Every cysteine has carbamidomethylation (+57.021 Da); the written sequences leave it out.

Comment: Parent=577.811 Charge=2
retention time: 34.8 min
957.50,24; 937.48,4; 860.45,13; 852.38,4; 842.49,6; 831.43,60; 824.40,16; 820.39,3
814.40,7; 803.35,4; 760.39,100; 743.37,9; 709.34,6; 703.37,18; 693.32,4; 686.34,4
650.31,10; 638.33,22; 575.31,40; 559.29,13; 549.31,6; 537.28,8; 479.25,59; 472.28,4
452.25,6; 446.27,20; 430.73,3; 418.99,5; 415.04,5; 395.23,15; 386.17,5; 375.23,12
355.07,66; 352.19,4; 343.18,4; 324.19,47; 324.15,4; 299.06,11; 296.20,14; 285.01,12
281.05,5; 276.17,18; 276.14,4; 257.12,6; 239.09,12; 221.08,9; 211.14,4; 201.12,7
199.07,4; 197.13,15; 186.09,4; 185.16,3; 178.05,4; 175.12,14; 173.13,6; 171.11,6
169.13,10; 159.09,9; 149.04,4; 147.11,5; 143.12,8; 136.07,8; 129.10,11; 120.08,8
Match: (pyro)-QLVAGQEAVTR, confident, 99%
Modified residues: cyclisation to pyroglutamate on the N-terminus | Elemental formula: C49H83N15O17 | Bonds covered: 8 of 10 | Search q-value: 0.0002 | Precursor neutral mass: 1153.607 Da
Fragment assignments: 175.12 = y1; 276.17 = y2; 375.23 = y3; 446.27 = y4; 575.31 = y5; 703.37 = y6; 352.19 = y6++; 760.39 = y7; 831.43 = y8; 324.19 = b3; 395.23 = b4; 452.25 = b5; 709.34 = b7; 686.34 = y6-NH3; 343.18 = y6-H2O++; 743.37 = y7-NH3; 814.40 = y8-NH3; 197.13 = a2; 296.20 = a3; 143.12 = int VA-CO; 171.11 = int VA; 173.13 = int VT-CO; 186.09 = int GQ; 201.12 = int VT; 257.12 = int AGQ; 386.17 = int AGQE

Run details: Digestion of the proteins employed trypsin. Spectra were acquired by HCD fragmentation; the instrument was LTQ Orbitrap Elite.